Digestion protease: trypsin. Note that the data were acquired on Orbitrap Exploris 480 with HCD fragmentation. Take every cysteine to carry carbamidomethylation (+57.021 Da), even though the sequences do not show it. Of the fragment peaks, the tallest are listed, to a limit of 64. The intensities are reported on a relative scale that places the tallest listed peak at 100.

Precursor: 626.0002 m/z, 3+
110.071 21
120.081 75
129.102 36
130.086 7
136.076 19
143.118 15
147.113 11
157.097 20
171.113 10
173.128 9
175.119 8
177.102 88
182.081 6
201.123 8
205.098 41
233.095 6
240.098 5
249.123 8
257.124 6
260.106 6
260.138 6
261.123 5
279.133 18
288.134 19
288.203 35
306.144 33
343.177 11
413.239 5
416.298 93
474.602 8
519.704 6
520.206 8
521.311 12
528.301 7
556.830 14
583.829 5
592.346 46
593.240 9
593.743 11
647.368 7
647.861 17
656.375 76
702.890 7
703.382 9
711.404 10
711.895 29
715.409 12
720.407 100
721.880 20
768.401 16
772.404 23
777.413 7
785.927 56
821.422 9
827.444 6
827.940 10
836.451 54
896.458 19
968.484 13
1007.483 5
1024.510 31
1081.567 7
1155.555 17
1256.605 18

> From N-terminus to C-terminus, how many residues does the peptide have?
Residues: 17.

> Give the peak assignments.
* 147.113 = y1 +K
* 416.298 = y3 +LR
* 715.409 = y6 +PSD
* 521.311 = y9++ +GLR
* 556.830 = y10++ +A
* 592.346 = y11++ +A
* 656.375 = y12++ +Q
* 720.407 = y13++ +Q
* 785.927 = y14++ +M
* 836.451 = y15++ +T
* 205.098 = b2 +GF
* 306.144 = b3 +T
* 129.102 = y1-H2O
* 130.086 = y1-NH3
* 647.368 = y12-H2O++
* 647.861 = y12-NH3++
* 711.404 = y13-H2O++
* 711.895 = y13-NH3++
* 777.413 = y14-NH3++
* 827.444 = y15-H2O++
* 827.940 = y15-NH3++
* 288.134 = b3-H2O
* 177.102 = a2
* 143.118 = internal GL-CO
* 171.113 = internal GL
* 233.095 = internal TM
* 249.123 = internal FT
* 257.124 = internal QQ
* 260.106 = internal MQ
* 120.081 = immonium F

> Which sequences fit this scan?
1. GFTMQQAAGLRPSDLRK, 0.99

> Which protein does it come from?
Retinaldehyde-binding protein 1 (RLBP1, P10123), residues 206 to 222.

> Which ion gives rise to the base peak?
m/z 720.407 = y13++; the last 13 residues (QQAAGLRPSDLRK), charge 2+.